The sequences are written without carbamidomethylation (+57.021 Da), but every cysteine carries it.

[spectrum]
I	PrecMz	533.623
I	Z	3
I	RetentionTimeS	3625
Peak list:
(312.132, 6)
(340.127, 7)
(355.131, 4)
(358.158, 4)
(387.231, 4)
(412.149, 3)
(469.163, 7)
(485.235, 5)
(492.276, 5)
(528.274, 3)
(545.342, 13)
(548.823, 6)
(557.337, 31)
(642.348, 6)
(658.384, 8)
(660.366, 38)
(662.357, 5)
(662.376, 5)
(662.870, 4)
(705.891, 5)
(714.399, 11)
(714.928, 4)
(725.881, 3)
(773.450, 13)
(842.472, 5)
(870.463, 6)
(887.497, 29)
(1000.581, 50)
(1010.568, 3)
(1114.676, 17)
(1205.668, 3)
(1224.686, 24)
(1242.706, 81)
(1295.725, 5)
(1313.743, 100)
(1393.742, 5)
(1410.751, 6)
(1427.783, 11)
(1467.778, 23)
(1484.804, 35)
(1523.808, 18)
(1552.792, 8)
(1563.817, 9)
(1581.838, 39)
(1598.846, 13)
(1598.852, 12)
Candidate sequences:
#1 GGGNAEILNLDEIRK | 0.99
Chemical formula: C67H115N21O24; Matched intensity: 78%; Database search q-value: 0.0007; Cleavage: one end was not made by the enzyme; Order not fixed by the main ion series: E12-K15
Labelled peaks: y4 (545.342) | y5 (660.366) | y6 (773.450) | y6++ (387.231) | y7 (887.497) | y8 (1000.581) | y9++ (557.337) | y10 (1242.706) | y11 (1313.743) | y12 (1427.783) | y12++ (714.399) | y13 (1484.804) | y5-H2O (642.348) | y7-NH3 (870.463) | y8-NH3++ (492.276) | y9-NH3++ (548.823) | y10-H2O (1224.686) | y11-H2O (1295.725) | y12-NH3 (1410.751) | y12-NH3++ (705.891) | y13-NH3 (1467.778) | y14-H2O (1523.808) | b5-NH3 (340.127) | b6-NH3 (469.163) | precursor (1598.852)

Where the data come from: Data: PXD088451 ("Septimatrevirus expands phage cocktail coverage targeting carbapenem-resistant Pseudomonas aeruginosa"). The digest was prepared with trypsin. The spectra were recorded on timsTOF HT.